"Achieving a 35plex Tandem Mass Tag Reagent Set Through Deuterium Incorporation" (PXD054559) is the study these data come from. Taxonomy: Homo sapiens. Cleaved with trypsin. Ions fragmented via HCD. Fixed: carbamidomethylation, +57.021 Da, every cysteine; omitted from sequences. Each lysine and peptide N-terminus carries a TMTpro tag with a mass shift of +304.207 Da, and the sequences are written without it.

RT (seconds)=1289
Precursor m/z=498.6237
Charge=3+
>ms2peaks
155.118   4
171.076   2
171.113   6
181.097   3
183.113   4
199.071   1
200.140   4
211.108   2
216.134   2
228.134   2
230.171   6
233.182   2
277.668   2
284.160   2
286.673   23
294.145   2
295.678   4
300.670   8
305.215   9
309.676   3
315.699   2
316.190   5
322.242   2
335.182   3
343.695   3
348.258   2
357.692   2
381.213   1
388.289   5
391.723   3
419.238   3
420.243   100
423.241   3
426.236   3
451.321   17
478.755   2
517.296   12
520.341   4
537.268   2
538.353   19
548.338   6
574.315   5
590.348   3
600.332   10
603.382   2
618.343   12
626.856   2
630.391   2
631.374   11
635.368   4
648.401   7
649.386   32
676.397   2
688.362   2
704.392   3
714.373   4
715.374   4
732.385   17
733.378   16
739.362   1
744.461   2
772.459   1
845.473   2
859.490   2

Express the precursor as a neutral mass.
From (m/z − 1.00728) × 3 we get 1492.849 Da.

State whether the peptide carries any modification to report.
Yes, it bears ammonia loss on Q6.

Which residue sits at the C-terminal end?
Lysine, i.e. K.

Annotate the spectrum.
451.321,y1
538.353,y2
649.386,y3
420.243,b1
517.296,b2
618.343,b3
732.385,b4
845.473,b5
520.341,y2-H2O
631.374,y3-H2O
316.190,y3-H2O++
744.461,y4-H2O
859.490,y5-NH3
600.332,b3-H2O
714.373,b4-H2O
590.348,a3
704.392,a4
171.076,internal Q[-17.0265]S-CO
199.071,internal Q[-17.0265]S
200.140,internal NI-CO
228.134,internal NI
426.236,internal PTNI
537.268,internal PTNIQ[-17.0265]
305.215,intact tag

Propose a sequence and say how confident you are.
  DPTNIQ[-17.0265]SK - 90%

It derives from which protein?
Spectrin alpha chain, non-erythrocytic 1 (SPTAN1, Q13813), residues 1581 to 1588.

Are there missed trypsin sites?
Zero missed sites.

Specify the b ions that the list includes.
b1, b2, b3, b4 and b5.